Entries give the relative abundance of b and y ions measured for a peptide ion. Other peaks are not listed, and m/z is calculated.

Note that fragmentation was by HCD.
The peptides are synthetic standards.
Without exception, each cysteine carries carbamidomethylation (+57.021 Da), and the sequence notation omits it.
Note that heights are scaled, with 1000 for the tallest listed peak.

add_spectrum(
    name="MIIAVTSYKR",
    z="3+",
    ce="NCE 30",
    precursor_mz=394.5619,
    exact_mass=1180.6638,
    msms=[(175.119, 210, "y(1)"), (245.132, 170, "b(2)"), (277.158, 30, "y(4)^2"), (303.214, 50, "y(2)"), (327.682, 210, "y(5)^2"), (358.216, 20, "b(3)"), (377.216, 240, "y(6)^2"), (412.735, 340, "y(7)^2"), (466.277, 100, "y(3)"), (469.277, 190, "y(8)^2"), (525.819, 20, "y(9)^2"), (553.309, 370, "y(4)"), (654.357, 1000, "y(5)"), (753.425, 610, "y(6)"), (824.462, 740, "y(7)"), (937.547, 30, "y(8)")]
)

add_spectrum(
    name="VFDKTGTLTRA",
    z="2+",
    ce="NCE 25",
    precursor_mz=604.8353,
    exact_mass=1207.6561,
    msms=[(246.156, 40, "y(2)"), (247.144, 210, "b(2)"), (347.204, 70, "y(3)"), (362.171, 220, "b(3)"), (424.253, 370, "y(8)^2"), (460.288, 90, "y(4)"), (481.767, 860, "y(9)^2"), (482.261, 260, "b(9)^2"), (490.266, 210, "b(4)"), (555.301, 770, "y(10)^2"), (560.311, 300, "b(10)^2"), (561.336, 110, "y(5)"), (591.314, 220, "b(5)"), (618.357, 720, "y(6)"), (648.335, 50, "b(6)"), (719.405, 1000, "y(7)"), (749.383, 30, "b(7)"), (847.500, 150, "y(8)"), (862.467, 20, "b(8)"), (962.527, 400, "y(9)"), (963.515, 150, "b(9)"), (1109.595, 30, "y(10)")]
)

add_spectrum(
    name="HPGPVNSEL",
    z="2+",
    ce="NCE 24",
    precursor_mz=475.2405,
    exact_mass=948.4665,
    msms=[(132.102, 700, "y(1)"), (235.119, 190, "b(2)"), (261.145, 60, "y(2)"), (301.656, 30, "b(6)^2"), (345.172, 170, "b(7)^2"), (348.177, 60, "y(3)"), (389.193, 20, "b(4)"), (409.693, 120, "b(8)^2"), (462.219, 30, "y(4)"), (488.262, 200, "b(5)"), (602.305, 400, "b(6)"), (689.337, 510, "b(7)"), (715.362, 30, "y(7)"), (818.379, 1000, "b(8)")]
)

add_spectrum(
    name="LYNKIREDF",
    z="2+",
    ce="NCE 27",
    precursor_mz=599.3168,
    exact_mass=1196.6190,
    msms=[(166.086, 60, "y(1)"), (277.155, 320, "b(2)"), (281.113, 30, "y(2)"), (391.198, 120, "b(3)"), (394.742, 20, "b(6)^2"), (404.222, 40, "y(6)^2"), (459.264, 80, "b(7)^2"), (461.243, 740, "y(7)^2"), (516.777, 630, "b(8)^2"), (519.293, 60, "b(4)"), (542.775, 820, "y(8)^2"), (566.257, 290, "y(4)"), (632.377, 80, "b(5)"), (679.341, 570, "y(5)"), (788.478, 30, "b(6)"), (807.436, 360, "y(6)"), (917.520, 20, "b(7)"), (921.479, 1000, "y(7)"), (1032.547, 30, "b(8)"), (1084.542, 140, "y(8)")]
)

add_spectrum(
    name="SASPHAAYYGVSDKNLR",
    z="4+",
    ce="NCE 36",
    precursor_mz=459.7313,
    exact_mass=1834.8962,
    msms=[(159.076, 350, "b(2)"), (175.119, 210, "y(1)"), (240.614, 20, "b(5)^2"), (246.108, 20, "b(3)"), (265.674, 80, "y(4)^2"), (288.203, 80, "y(2)"), (323.188, 60, "y(5)^2"), (366.704, 260, "y(6)^2"), (393.182, 90, "b(8)^2"), (402.246, 290, "y(3)"), (416.238, 60, "y(7)^2"), (444.749, 170, "y(8)^2"), (480.220, 10, "b(5)"), (498.588, 150, "y(13)^3"), (526.280, 160, "y(9)^2"), (530.341, 690, "y(4)"), (530.939, 20, "y(14)^3"), (551.257, 20, "b(6)"), (607.812, 70, "y(10)^2"), (622.294, 30, "b(7)"), (643.330, 80, "y(11)^2"), (645.368, 280, "y(5)"), (678.849, 90, "y(12)^2"), (732.400, 1000, "y(6)"), (747.378, 50, "y(13)^2"), (785.358, 20, "b(8)"), (831.468, 120, "y(7)"), (888.490, 470, "y(8)"), (1051.553, 170, "y(9)"), (1214.616, 50, "y(10)"), (1285.654, 50, "y(11)"), (1356.691, 30, "y(12)")]
)

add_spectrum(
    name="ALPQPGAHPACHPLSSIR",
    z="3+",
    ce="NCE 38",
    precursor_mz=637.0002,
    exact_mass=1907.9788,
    msms=[(175.119, 200, "y(1)"), (185.128, 50, "b(2)"), (288.203, 20, "y(2)"), (336.706, 80, "y(6)^2"), (375.235, 30, "y(3)"), (405.235, 30, "y(7)^2"), (462.267, 130, "y(4)"), (485.250, 20, "y(8)^2"), (520.769, 40, "y(9)^2"), (569.295, 270, "y(10)^2"), (575.351, 80, "y(5)"), (619.298, 20, "b(12)^2"), (637.825, 90, "y(11)^2"), (672.404, 570, "y(6)"), (701.854, 60, "y(13)^2"), (750.380, 480, "y(14)^2"), (809.463, 150, "y(7)"), (969.493, 130, "y(8)"), (1040.531, 130, "y(9)"), (1137.583, 1000, "y(10)"), (1274.642, 40, "y(11)"), (1402.701, 10, "y(13)"), (1499.754, 40, "y(14)")]
)

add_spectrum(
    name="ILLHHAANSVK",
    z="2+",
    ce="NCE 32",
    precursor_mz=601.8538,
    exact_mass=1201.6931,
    msms=[(147.113, 390, "y(1)"), (227.175, 460, "b(2)"), (246.181, 200, "y(2)"), (333.213, 80, "y(3)"), (363.698, 90, "y(7)^2"), (432.228, 790, "y(8)^2"), (435.751, 110, "b(8)^2"), (477.318, 140, "b(4)"), (479.267, 210, "b(9)^2"), (488.770, 520, "y(9)^2"), (518.293, 90, "y(5)"), (545.312, 290, "y(10)^2"), (589.330, 430, "y(6)"), (614.377, 110, "b(5)"), (685.414, 100, "b(6)"), (726.389, 1000, "y(7)"), (863.448, 390, "y(8)"), (957.526, 140, "b(9)"), (976.532, 250, "y(9)"), (1056.595, 80, "b(10)")]
)

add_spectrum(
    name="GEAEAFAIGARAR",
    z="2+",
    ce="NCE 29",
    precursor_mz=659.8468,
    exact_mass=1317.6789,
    msms=[(175.119, 180, "y(1)"), (187.071, 150, "b(2)"), (246.156, 60, "y(2)"), (258.108, 180, "b(3)"), (322.204, 20, "y(6)^2"), (357.722, 50, "y(7)^2"), (387.151, 100, "b(4)"), (431.256, 90, "y(8)^2"), (458.188, 100, "b(5)"), (466.775, 490, "y(9)^2"), (473.294, 20, "y(4)"), (530.316, 180, "y(5)"), (531.296, 110, "y(10)^2"), (566.815, 1000, "y(11)^2"), (605.257, 80, "b(6)"), (631.336, 40, "y(12)^2"), (643.400, 140, "y(6)"), (676.294, 110, "b(7)"), (714.437, 170, "y(7)"), (789.378, 40, "b(8)"), (861.505, 110, "y(8)"), (932.542, 60, "y(9)"), (1061.585, 30, "y(10)"), (1073.537, 40, "b(11)"), (1144.575, 80, "b(12)")]
)

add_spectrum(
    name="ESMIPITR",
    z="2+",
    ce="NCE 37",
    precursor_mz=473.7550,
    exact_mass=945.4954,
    msms=[(175.119, 140, "y(1)"), (217.082, 70, "b(2)"), (243.655, 90, "y(4)^2"), (276.167, 70, "y(2)"), (348.122, 20, "b(3)"), (389.251, 60, "y(3)"), (486.303, 1000, "y(4)"), (599.388, 90, "y(5)"), (730.428, 70, "y(6)"), (817.460, 20, "y(7)")]
)

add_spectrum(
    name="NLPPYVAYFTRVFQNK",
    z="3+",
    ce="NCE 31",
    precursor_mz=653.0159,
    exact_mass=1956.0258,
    msms=[(147.113, 71, "y(1)"), (228.134, 112, "b(2)"), (261.156, 71, "y(2)"), (325.187, 51, "b(3)"), (536.283, 10, "y(4)"), (601.819, 10, "y(9)^2"), (635.351, 20, "y(5)"), (637.338, 92, "y(10)^2"), (686.872, 122, "y(11)^2"), (768.404, 143, "y(12)^2"), (816.930, 449, "y(13)^2"), (865.457, 1000, "y(14)^2"), (892.500, 41, "y(7)"), (1039.568, 31, "y(8)"), (1202.632, 51, "y(9)"), (1273.669, 61, "y(10)"), (1372.737, 41, "y(11)")]
)

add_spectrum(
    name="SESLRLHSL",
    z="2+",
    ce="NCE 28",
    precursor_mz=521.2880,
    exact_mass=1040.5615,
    msms=[(110.071, 140, "immonium H"), (132.102, 80, "y(1)"), (217.082, 410, "b(2)"), (219.134, 510, "y(2)"), (304.114, 90, "b(3)"), (356.193, 160, "y(3)"), (369.735, 20, "y(6)^2"), (412.225, 830, "b(7)^2"), (413.251, 320, "y(7)^2"), (455.741, 1000, "b(8)^2"), (469.277, 70, "y(4)"), (477.772, 120, "y(8)^2"), (573.299, 180, "b(5)"), (625.378, 150, "y(5)"), (686.383, 340, "b(6)"), (738.462, 110, "y(6)"), (823.442, 590, "b(7)"), (825.494, 730, "y(7)"), (910.474, 30, "b(8)"), (954.537, 30, "y(8)")]
)

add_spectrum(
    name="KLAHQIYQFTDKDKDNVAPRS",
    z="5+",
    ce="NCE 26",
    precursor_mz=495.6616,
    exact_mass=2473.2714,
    msms=[(106.050, 45, "y(1)"), (180.106, 45, "y(3)^2"), (215.624, 45, "y(4)^2"), (225.645, 114, "b(4)^2"), (289.674, 136, "b(5)^2"), (322.180, 45, "y(6)^2"), (346.216, 91, "b(6)^2"), (359.204, 1000, "y(3)"), (410.893, 45, "b(10)^3"), (427.748, 68, "b(7)^2"), (430.241, 750, "y(4)"), (449.235, 45, "b(11)^3"), (450.282, 136, "b(4)"), (491.777, 386, "b(8)^2"), (498.251, 91, "y(13)^3"), (501.254, 182, "y(9)^2"), (529.309, 205, "y(5)"), (540.937, 45, "y(14)^3"), (565.302, 159, "y(10)^2"), (572.974, 68, "b(14)^3"), (595.292, 273, "y(15)^3"), (611.316, 114, "b(15)^3"), (622.815, 159, "y(11)^2"), (632.987, 159, "y(16)^3"), (643.352, 159, "y(6)"), (673.339, 273, "y(12)^2"), (675.673, 45, "y(17)^3"), (746.873, 136, "y(13)^2"), (758.379, 68, "y(7)"), (794.910, 45, "b(13)^2"), (810.902, 23, "y(14)^2"), (892.434, 23, "y(15)^2"), (982.547, 45, "b(8)")]
)

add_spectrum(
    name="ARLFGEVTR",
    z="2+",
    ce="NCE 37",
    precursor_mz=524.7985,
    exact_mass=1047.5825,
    msms=[(175.119, 1000, "y(1)"), (228.146, 297, "b(2)"), (276.167, 108, "y(2)"), (337.685, 27, "b(6)^2"), (341.230, 54, "b(3)"), (375.235, 365, "y(3)"), (437.743, 41, "b(8)^2"), (488.298, 81, "b(4)"), (489.280, 95, "y(8)^2"), (504.278, 95, "y(4)"), (545.319, 149, "b(5)"), (561.299, 689, "y(5)"), (674.362, 1000, "b(6)"), (708.367, 784, "y(6)"), (773.430, 257, "b(7)"), (821.452, 757, "y(7)"), (874.478, 95, "b(8)")]
)

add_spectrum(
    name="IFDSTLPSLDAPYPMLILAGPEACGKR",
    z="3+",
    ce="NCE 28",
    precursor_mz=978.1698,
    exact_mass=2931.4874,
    msms=[(175.119, 49, "y(1)"), (261.160, 62, "b(2)"), (376.187, 123, "b(3)"), (437.714, 12, "y(8)^2"), (463.219, 37, "b(4)"), (473.232, 12, "y(9)^2"), (529.774, 12, "y(10)^2"), (564.266, 173, "b(5)"), (591.303, 25, "y(5)"), (677.350, 123, "b(6)"), (756.905, 62, "y(14)^2"), (817.398, 62, "y(7)"), (874.420, 173, "y(8)"), (886.963, 111, "y(16)^2"), (922.482, 136, "y(17)^2"), (945.457, 111, "y(9)"), (979.995, 62, "y(18)^2"), (1036.537, 25, "y(19)^2"), (1058.541, 99, "y(10)"), (1080.053, 49, "y(20)^2"), (1128.579, 1000, "y(21)^2"), (1171.625, 49, "y(11)"), (1185.121, 74, "y(22)^2"), (1235.645, 12, "y(23)^2"), (1284.709, 25, "y(12)"), (1336.675, 25, "y(25)^2"), (1512.802, 74, "y(14)"), (1772.919, 49, "y(16)")]
)